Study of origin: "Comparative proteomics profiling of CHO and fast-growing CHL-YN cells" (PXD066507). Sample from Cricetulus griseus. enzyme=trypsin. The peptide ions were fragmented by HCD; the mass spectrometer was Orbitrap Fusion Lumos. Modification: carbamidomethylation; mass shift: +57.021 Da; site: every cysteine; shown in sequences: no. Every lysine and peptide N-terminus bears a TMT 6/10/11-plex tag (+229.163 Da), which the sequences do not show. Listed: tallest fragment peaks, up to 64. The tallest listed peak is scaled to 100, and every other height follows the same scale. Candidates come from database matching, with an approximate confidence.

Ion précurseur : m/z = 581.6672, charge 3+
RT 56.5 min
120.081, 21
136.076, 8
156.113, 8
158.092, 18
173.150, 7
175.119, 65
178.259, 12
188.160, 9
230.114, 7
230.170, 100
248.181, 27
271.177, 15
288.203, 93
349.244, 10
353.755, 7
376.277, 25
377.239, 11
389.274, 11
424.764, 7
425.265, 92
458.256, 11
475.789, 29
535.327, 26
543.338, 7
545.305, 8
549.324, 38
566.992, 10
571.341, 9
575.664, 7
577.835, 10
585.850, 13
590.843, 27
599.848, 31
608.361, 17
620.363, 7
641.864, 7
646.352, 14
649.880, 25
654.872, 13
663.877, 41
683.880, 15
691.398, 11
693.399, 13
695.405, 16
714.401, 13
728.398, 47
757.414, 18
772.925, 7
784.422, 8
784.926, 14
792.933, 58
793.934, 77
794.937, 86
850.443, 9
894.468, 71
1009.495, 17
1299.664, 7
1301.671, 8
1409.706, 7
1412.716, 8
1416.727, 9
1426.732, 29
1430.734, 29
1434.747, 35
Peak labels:
ion	m/z
y1	175.119
y2	288.203
y4	545.305
y5	646.352
y7	894.468
y8	1009.495
y9^2+	683.880
b1	377.239
b3^2+	425.265
b4^2+	475.789
b5^2+	549.324
b6^2+	599.848
b7^2+	663.877
b8^2+	728.398
y1-NH3	158.092
y2-NH3	271.177
b6-H2O^2+	590.843
b7-H2O^2+	654.872
a1	349.244
parent-H2O^3+	575.664
internal-TQ	230.114
imm F	120.081
intact tag	230.170
ID: FKDTFTQELR
Assignment confidence: 0.99
Modifications: only the fixed ones | Theoretical neutral mass: 1741.9769 Da | Matched intensity: 52% | Cleavages seen: 9 of 9 | Order taken from the database: none